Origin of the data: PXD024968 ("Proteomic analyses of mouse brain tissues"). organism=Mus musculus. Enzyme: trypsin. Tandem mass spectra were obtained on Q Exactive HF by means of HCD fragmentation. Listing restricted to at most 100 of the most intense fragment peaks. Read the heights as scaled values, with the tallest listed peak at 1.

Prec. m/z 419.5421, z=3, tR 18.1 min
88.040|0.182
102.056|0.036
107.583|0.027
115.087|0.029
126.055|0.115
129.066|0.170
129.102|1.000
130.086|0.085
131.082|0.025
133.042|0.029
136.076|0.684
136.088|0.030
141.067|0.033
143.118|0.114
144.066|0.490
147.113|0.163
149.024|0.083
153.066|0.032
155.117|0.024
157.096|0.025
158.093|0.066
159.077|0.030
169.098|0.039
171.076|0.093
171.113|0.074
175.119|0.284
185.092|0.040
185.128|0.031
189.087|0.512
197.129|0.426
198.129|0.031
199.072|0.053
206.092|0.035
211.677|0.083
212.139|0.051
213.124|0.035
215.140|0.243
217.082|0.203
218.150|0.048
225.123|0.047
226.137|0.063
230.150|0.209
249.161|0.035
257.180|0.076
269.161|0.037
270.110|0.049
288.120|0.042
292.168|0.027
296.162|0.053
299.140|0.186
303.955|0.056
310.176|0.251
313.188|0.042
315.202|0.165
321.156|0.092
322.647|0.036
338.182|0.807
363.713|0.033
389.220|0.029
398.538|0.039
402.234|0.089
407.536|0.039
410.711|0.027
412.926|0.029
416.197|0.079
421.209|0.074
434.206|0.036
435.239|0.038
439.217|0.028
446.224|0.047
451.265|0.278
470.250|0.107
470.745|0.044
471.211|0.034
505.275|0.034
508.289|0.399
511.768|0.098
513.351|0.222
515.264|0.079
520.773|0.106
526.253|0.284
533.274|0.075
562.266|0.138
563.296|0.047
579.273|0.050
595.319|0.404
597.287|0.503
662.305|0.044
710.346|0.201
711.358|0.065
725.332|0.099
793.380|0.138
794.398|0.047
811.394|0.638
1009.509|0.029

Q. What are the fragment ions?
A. 175.12: y1 +R | 338.18: y2 +Y | 451.27: y3 +L | 226.14: y3++ | 508.29: y4 +G | 595.32: y5 +S | 710.35: y6 +D | 811.39: y7 +T | 470.25: y8++ +K | 520.77: y9++ +T | 217.08: b2 +DT | 446.22: b4 +TK | 662.31: b6 +TD | 158.09: y1-NH3 | 321.16: y2-NH3 | 793.38: y7-H2O | 511.77: y9-H2O++ | 199.07: b2-H2O | 322.65: b6-H2O++ | 88.04: a1 | 189.09: a2 | 143.12: int GL-CO | 171.11: int GL | 212.14: int TK-H2O | 230.15: int TK | 421.21: int SGLY | 136.08: immonium Y

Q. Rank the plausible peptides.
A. DTTKTDSGLYR
Probability correct: 0.99
Looks chimeric with: KSMSVYC(cam)SPAK, 3+, precursor 419.87. Ions: 147.11: y1 | 218.15: y2 | 315.20: y3 | 402.23: y4 | 434.21: b4 | 533.27: b5 | 562.27: y5 | 725.33: y6